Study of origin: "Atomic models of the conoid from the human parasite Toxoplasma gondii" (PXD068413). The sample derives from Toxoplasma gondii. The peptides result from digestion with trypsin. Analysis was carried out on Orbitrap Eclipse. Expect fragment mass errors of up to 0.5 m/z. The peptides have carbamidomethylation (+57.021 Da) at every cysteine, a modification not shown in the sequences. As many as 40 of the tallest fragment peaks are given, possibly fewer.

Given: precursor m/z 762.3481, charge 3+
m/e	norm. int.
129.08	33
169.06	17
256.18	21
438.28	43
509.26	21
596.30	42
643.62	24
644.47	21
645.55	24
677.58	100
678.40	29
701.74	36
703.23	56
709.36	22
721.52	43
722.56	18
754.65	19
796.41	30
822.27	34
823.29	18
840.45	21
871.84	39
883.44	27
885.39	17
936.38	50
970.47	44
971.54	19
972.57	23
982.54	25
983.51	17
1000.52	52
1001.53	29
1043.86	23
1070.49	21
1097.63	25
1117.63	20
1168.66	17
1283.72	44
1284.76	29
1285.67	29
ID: ERDACAPLSPAFSSSLSSCSR (prob. 0.99)
Modifications: only the fixed ones; Chemical formula: C92H149N29O35S2; Precursor mass error: +0.5 ppm; Explained intensity: 41%; Backbone bonds with an ion: 10 of 20; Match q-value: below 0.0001; Protein match: Uncharacterized protein (TGME49_234270, S8GEH3); Protein positions: 1197-1217; Residues whose order the peaks leave open: E1-A6, P7-S9, S18-R21
Assignments:
509.26,y(4)+
596.30,y(5)+
709.36,y(6)+
796.41,y(7)+
883.44,y(8)+
970.47,y(9)+
1117.63,y(10)+
643.62,y(12)++
703.23,b(6)+
1097.63,b(10)+
1168.66,b(11)+
701.74,b(13)++
982.54,b(9)-H2O+
885.39,a(8)+
972.57,a(9)+
1000.52,b(9)+ or y(19)++
971.54,y(9)+ M+1